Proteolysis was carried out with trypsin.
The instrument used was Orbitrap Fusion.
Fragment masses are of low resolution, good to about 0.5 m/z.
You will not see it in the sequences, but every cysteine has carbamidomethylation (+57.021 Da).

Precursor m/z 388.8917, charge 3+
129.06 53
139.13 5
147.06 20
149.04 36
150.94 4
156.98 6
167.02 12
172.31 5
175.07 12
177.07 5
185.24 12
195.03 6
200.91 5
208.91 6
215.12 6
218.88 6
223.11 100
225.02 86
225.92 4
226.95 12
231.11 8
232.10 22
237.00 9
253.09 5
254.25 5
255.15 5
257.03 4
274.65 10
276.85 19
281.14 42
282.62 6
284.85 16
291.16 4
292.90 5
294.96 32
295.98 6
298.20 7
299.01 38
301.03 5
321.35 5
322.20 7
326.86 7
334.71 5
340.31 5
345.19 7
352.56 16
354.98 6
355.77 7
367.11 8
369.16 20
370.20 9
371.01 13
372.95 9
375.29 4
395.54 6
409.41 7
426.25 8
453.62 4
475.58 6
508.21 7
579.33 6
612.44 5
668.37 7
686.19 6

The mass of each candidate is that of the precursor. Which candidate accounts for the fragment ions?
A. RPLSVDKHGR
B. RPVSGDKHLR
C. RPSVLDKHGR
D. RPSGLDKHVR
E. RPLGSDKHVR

Result: A, RPLSVDKHGR. For the b and y ions, the match counts are 11 for A, 8 for B, 9 for C, 3 for D and 5 for E.

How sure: very strong, 99%
Assignments: [(129.06, "a1"), (232.10, "y2"), (369.16, "y3"), (185.24, "y3^2"), (175.07, "y1"), (237.00, "b2-NH3"), (426.25, "a4"), (367.11, "b3"), (668.37, "b6"), (254.25, "b2")]